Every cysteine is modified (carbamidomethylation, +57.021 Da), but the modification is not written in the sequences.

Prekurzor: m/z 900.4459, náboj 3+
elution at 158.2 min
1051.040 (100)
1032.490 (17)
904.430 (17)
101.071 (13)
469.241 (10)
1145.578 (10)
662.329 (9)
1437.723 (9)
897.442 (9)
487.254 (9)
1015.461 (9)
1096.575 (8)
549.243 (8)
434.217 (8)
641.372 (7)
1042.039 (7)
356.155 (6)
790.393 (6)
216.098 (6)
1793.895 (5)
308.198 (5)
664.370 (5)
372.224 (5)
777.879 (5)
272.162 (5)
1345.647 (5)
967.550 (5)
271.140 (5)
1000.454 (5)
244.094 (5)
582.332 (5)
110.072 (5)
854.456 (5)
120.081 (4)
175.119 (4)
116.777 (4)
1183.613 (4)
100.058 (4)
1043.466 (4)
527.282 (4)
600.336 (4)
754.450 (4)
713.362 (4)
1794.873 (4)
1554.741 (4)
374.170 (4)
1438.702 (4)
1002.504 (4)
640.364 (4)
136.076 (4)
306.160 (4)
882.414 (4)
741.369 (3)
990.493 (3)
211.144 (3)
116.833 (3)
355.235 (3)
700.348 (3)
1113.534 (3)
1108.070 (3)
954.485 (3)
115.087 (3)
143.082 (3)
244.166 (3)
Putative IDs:
1) AAQYGLHLLESQNEIQNQLDQMR (0.99)
Elemental formula: C114H183N35O39S; Theoretical neutral mass: 2698.3133 Da; Precursor error: +0.9 ppm; Matched intensity: 36%; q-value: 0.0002; Protein: Protein Spindly (SPDL1, A0A8V0Y6K7); Taxon: Gallus gallus; Observed mass: 2698.316 Da; Residues whose order the peaks leave open: Y4-H7, Q12-N13
Fragment matches: 101.071 (imm. Q) | 110.072 (imm. H) | 115.087 (a2+) | 136.076 (imm. Y) | 143.082 (b2+) | 175.119 (y1+) | 271.140 (b3+) | 306.160 (y2+) | 434.217 (y3+) | 549.243 (y4+) | 662.329 (y5+) | 713.362 (b13++) | 741.369 (b7+) | 777.879 (b14++) | 790.393 (y6+) | 854.456 (b8+) | 904.430 (y7+) | 967.550 (b9+) | 1015.461 (y8-NH3+) | 1032.490 (y8+) | 1096.575 (b10+) | 1145.578 (y9+) | 1183.613 (b11+) | 1554.741 (b14+)

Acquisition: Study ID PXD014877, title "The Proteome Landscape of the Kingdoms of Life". Recorded for this sample: organism: Gallus gallus; fraction: high-pH fraction 7. Proteins were proteolysed with trypsin. Instrument used: Q Exactive. Fragmentation used: HCD.